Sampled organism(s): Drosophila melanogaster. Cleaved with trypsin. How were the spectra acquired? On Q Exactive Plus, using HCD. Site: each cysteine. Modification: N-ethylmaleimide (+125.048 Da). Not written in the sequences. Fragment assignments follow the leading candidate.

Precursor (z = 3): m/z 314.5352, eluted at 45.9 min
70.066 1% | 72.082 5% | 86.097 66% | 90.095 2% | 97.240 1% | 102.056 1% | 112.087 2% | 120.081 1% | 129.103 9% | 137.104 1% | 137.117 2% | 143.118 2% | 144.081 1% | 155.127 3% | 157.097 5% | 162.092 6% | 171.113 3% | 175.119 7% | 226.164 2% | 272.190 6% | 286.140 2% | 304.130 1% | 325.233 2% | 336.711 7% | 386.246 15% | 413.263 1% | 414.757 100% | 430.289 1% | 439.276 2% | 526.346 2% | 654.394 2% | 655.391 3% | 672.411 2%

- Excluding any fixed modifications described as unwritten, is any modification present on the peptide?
  No reportable modification.

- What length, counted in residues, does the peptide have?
  It has 8 residues.

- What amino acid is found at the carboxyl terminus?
  Arginine (R)

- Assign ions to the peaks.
    72.082 imm. V
  86.097 imm. L/I
  102.056 imm. E
  112.087 imm. R-NH3
  129.103 int(GV-CO)
  143.118 a2+
  157.097 int(GV)
  171.113 b2+
  175.119 y1+
  272.190 y4++
  286.140 int(GVE)
  336.711 y5++
  386.246 y6++
  413.263 y3-NH3+
  414.757 y7++
  430.289 y3+
  526.346 y4-NH3+
  655.391 y5-NH3+
  672.411 y5+

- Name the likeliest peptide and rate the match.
  1. LGVEIVRR | 0.99

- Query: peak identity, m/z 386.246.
  m/z 386.246, ion y6++, the last 6 residues (VEIVRR), charge 2+.

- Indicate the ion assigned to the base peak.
  m/z 414.757 is assigned as y7++, that is, the last 7 residues (GVEIVRR), charge 2+.